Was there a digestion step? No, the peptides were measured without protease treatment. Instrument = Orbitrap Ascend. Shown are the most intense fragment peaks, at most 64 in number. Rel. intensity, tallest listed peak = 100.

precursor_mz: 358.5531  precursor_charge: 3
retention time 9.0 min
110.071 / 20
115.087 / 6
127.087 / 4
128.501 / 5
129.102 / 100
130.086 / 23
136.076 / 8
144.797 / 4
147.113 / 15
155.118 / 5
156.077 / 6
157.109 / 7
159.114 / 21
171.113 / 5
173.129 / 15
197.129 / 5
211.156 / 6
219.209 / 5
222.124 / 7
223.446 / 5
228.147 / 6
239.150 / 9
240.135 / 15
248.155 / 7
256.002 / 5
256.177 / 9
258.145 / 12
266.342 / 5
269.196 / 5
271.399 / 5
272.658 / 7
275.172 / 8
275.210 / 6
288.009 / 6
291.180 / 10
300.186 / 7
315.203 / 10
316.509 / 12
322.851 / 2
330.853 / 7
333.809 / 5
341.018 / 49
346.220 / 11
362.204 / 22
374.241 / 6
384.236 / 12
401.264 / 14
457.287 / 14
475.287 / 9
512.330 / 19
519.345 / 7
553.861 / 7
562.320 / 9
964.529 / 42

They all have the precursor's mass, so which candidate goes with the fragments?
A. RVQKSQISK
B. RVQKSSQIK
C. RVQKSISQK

Answer: C (RVQKSISQK). Count of matched b and y ions: 7 for A, 7 for B and 9 for C.

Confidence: near certain
Fragment ions: 129.102 is y1-H2O | 130.086 is y1-NH3 | 147.113 is y1 | 239.150 is b2-NH3 | 248.155 is b4-NH3++ | 256.177 is b2 | 258.145 is y2-NH3 | 272.658 is y5-H2O++ | 275.172 is y2 | 291.180 is b5-H2O++ | 300.186 is b5++ | 362.204 is y3 | 384.236 is b3 | 475.287 is y4 | 512.330 is b4 | 562.320 is y5